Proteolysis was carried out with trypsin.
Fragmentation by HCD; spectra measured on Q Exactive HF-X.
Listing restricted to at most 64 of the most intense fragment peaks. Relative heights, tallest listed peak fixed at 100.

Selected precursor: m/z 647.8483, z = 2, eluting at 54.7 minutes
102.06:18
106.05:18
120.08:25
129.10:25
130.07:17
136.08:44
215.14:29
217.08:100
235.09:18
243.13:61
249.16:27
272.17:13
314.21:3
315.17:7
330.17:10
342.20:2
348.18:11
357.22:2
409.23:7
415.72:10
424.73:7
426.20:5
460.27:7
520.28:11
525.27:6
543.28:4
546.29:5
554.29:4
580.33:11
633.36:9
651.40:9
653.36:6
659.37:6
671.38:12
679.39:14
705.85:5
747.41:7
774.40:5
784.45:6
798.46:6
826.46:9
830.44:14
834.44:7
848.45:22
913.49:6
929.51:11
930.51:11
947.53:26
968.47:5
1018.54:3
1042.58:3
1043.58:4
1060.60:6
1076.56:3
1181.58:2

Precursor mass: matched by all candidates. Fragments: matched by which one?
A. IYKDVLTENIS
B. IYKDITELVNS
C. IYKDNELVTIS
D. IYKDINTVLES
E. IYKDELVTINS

Answer: D (IYKDINTVLES). Count of matched b and y ions: 4 for A, 4 for B, 4 for C, 11 for D and 3 for E.

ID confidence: 99%
Fragment matches: [(106.05, "y1"), (235.09, "y2"), (348.18, "y3"), (1018.54, "y9"), (520.28, "b4"), (633.36, "b5"), (747.41, "b6"), (848.45, "b7"), (424.73, "b7++"), (947.53, "b8"), (1060.60, "b9"), (217.08, "y2-H2O"), (330.17, "y3-H2O"), (830.44, "b7-H2O"), (415.72, "b7-H2O++"), (929.51, "b8-H2O"), (930.51, "b8-NH3"), (1043.58, "b9-NH3"), (249.16, "a2"), (215.14, "internal-LE-CO"), (243.13, "internal-LE"), (314.21, "internal-TVL"), (315.17, "internal-NTV"), (342.20, "internal-VLE"), (357.22, "internal-KDI"), (102.06, "imm. E"), (136.08, "imm. Y")]